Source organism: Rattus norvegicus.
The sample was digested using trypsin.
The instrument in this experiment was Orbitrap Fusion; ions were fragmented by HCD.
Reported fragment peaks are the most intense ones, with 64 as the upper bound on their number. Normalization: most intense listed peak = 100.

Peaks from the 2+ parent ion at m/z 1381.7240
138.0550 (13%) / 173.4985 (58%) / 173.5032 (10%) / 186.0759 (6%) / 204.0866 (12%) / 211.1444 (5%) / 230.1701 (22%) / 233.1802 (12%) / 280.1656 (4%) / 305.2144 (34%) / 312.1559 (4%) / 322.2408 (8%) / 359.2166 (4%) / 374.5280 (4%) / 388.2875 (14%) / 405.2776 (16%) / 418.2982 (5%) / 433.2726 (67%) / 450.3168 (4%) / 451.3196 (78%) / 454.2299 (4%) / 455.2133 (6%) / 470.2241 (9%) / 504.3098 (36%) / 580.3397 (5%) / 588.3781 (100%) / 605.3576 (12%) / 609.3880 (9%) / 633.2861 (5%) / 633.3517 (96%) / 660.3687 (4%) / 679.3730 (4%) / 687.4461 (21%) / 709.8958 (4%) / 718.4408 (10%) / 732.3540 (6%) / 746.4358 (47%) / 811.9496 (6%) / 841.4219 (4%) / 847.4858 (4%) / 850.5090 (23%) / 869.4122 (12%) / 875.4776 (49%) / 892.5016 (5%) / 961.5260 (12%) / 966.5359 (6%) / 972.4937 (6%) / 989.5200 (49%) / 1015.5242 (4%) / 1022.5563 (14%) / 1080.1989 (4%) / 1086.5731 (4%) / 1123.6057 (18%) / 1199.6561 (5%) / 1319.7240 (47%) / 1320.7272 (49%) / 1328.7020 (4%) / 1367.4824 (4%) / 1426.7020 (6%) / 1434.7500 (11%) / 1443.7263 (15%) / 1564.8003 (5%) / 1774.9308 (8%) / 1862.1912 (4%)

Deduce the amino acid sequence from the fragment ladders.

Precursor m/z = 1381.7240, charge = 2+, neutral mass = 2761.433 Da.

From a start of water plus a proton (19.018), the y ions read from the C-terminal end:
y1 451.3196: +432.3018 = K(+304.21)
y2 588.3781: +137.0585 = H
y3 687.4461: +99.0680 = V
y4 850.5090: +163.0629 = Y
y6 1022.5563: +172.0473 = possibly D + G
y7 1123.6057: +101.0494 = T
y9 1319.7240: +196.1183 = possibly P + V
y10 1434.7500: +115.0260 = D
Between the last y ion and the whole peptide (MH+): 1327.69 = a gap (residues unknown)

b series | from N-terminus | start H+ (1.007):
b1 433.2726: +432.2653 = Q with the terminal +304.21
b2 504.3098: +71.0372 = A
b3 633.3517: +129.0419 = E
b4 746.4358: +113.0841 = L/I
b5 875.4776: +129.0418 = E
b6 989.5200: +114.0424 = N
b7 1086.5731: +97.0531 = P
b8 1199.6561: +113.0830 = L/I
b9 1328.7020: +129.0459 = E
b10 1443.7263: +115.0243 = D

Result: [TMTpro]-QAELENPLED(196.1183 Da)T(172.0473 Da)YVHK[TMTpro], incomplete where a mass is shown. Leu and Ile weigh the same, so both are written L.

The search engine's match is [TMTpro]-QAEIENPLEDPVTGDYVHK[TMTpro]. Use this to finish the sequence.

Gap 196.1183 -> PV (196.121)
Gap 172.0473 -> GD (172.048)
Peptide mass: 2761.442 Da (calculated).

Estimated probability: 99%
Explained peaks: internal PL 211.14 | cleaved tag 305.21 | internal DPV 312.16 | a(1) 405.28 | b(1) 433.27 | y(1) 451.32 | internal IENP 454.23 | internal PLED 455.21 | internal PVTGD 470.22 | b(2) 504.31 | y(2) 588.38 | a(3) 605.36 | internal PVTGDY 633.29 | b(3) 633.35 | y(9)^2+ 660.37 | y(3) 687.45 | a(4) 718.44 | b(4) 746.44 | a(5) 847.49 | y(4) 850.51 | b(5) 875.48 | a(6) 961.53 | b(6)-NH3 972.49 | b(6) 989.52 | y(6) 1022.56 | b(7) 1086.57 | y(7) 1123.61 | b(8) 1199.66 | y(9) 1319.72 | y(9) isotope 1320.73 | b(9) 1328.70 | b(10)-NH3 1426.70 | y(10) 1434.75 | b(10) 1443.73